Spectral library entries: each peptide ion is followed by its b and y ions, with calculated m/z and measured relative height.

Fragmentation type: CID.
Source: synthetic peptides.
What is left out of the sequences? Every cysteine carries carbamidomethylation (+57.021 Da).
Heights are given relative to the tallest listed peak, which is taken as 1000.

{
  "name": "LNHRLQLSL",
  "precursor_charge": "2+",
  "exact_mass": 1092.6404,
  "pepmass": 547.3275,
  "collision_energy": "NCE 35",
  "ions": [[219.1339, 90, "y(2)+"], [228.1343, 50, "b(2)+"], [332.2180, 90, "y(3)+"], [365.1932, 50, "b(3)+"], [381.7221, 280, "b(6)++"], [433.7640, 600, "y(7)++"], [438.2641, 1000, "b(7)++"], [460.2766, 50, "y(4)+"], [481.7802, 950, "b(8)++"], [490.7854, 400, "y(8)++"], [521.2943, 180, "b(4)+"], [573.3607, 30, "y(5)+"], [634.3784, 80, "b(5)+"], [729.4617, 120, "y(6)+"], [762.4370, 310, "b(6)+"], [866.5207, 200, "y(7)+"], [875.5210, 100, "b(7)+"], [962.5530, 30, "b(8)+"], [980.5636, 20, "y(8)+"]]
}

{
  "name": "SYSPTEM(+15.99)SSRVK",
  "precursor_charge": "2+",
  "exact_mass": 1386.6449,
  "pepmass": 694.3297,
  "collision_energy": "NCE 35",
  "ions": [[251.1026, 77, "b(2)+"], [338.1347, 77, "b(3)+"], [489.3144, 51, "y(4)+"], [525.7661, 1000, "y(9)++"], [569.2820, 974, "y(10)++"], [571.7428, 26, "b(10)++"], [576.3464, 128, "y(5)+"], [650.8137, 26, "y(11)++"], [665.2777, 51, "b(6)+"], [723.3818, 154, "y(6)+"], [852.4244, 77, "y(7)+"], [953.4720, 51, "y(8)+"], [986.3771, 51, "b(9)+"], [1050.5248, 308, "y(9)+"], [1137.5569, 103, "y(10)+"], [1142.4783, 51, "b(10)+"], [1241.5466, 77, "b(11)+"]]
}

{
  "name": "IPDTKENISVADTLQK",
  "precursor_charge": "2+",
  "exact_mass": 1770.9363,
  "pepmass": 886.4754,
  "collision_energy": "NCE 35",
  "ions": [[326.1711, 34, "b(3)+"], [388.2554, 69, "y(3)+"], [427.2187, 52, "b(4)+"], [431.2375, 17, "y(8)++"], [456.2453, 655, "b(8)++"], [487.7795, 17, "y(9)++"], [489.3031, 259, "y(4)+"], [499.7613, 34, "b(9)++"], [555.3137, 121, "b(5)+"], [584.8140, 86, "b(11)++"], [604.3301, 69, "y(5)+"], [609.3223, 52, "y(11)++"], [642.3275, 293, "b(12)++"], [673.3698, 69, "y(12)++"], [675.3672, 431, "y(6)+"], [684.3563, 155, "b(6)+"], [723.8936, 741, "y(13)++"], [749.3934, 86, "b(14)++"], [774.4356, 138, "y(7)+"], [781.4070, 569, "y(14)++"], [798.3992, 293, "b(7)+"], [813.4227, 207, "b(15)++"], [829.9334, 1000, "y(15)++"], [861.4677, 517, "y(8)+"], [911.4833, 310, "b(8)+"], [974.5517, 172, "y(9)+"], [998.5153, 69, "b(9)+"], [1088.5946, 224, "y(10)+"], [1097.5837, 276, "b(10)+"], [1168.6208, 155, "b(11)+"], [1217.6372, 396, "y(11)+"], [1283.6478, 241, "b(12)+"], [1345.7322, 52, "y(12)+"], [1384.6954, 34, "b(13)+"], [1446.7799, 103, "y(13)+"], [1497.7795, 103, "b(14)+"], [1561.8068, 69, "y(14)+"], [1625.8381, 34, "b(15)+"]]
}

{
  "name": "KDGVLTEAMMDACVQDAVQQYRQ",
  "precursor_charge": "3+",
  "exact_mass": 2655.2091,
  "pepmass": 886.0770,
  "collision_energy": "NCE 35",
  "ions": [[301.1506, 20, "b(3)+"], [303.1775, 190, "y(2)+"], [372.2003, 10, "b(7)++"], [400.2191, 30, "b(4)+"], [446.7354, 20, "y(7)++"], [466.2408, 270, "y(3)+"], [473.2391, 30, "b(9)++"], [513.3031, 60, "b(5)+"], [538.7594, 10, "b(10)++"], [568.2782, 40, "y(9)++"], [594.2994, 290, "y(4)+"], [596.2728, 60, "b(11)++"], [614.3508, 50, "b(6)+"], [617.8124, 30, "y(10)++"], [631.7914, 30, "b(12)++"], [697.8277, 40, "y(11)++"], [711.8067, 50, "b(13)++"], [722.3580, 550, "y(5)+"], [733.3463, 60, "y(12)++"], [743.3934, 80, "b(7)+"], [761.3409, 180, "b(14)++"], [790.8597, 70, "y(13)++"], [814.4305, 140, "b(8)+"], [821.4265, 230, "y(6)+"], [825.3702, 200, "b(15)++"], [856.3799, 90, "y(14)++"], [892.4636, 100, "y(7)+"], [918.4023, 220, "b(17)++"], [921.9002, 70, "y(15)++"], [945.4710, 130, "b(9)+"], [957.4188, 50, "y(16)++"], [967.9365, 550, "b(18)++"], [1007.4905, 190, "y(8)+"], [1021.9401, 30, "y(17)++"], [1031.9657, 190, "b(19)++"], [1072.4639, 70, "y(18)++"], [1076.5115, 100, "b(10)+"], [1095.9950, 620, "b(20)++"], [1129.0060, 40, "y(19)++"], [1135.5491, 160, "y(9)+"], [1177.5267, 1000, "b(21)++"], [1178.5402, 220, "y(20)++"], [1191.5385, 110, "b(11)+"], [1207.0509, 70, "y(21)++"], [1234.6174, 40, "y(10)+"], [1255.5773, 730, "b(22)++"], [1262.5756, 70, "b(12)+"], [1264.5643, 130, "y(22)++"], [1394.6481, 20, "y(11)+"], [1422.6062, 60, "b(13)+"], [1521.6746, 40, "b(14)+"]]
}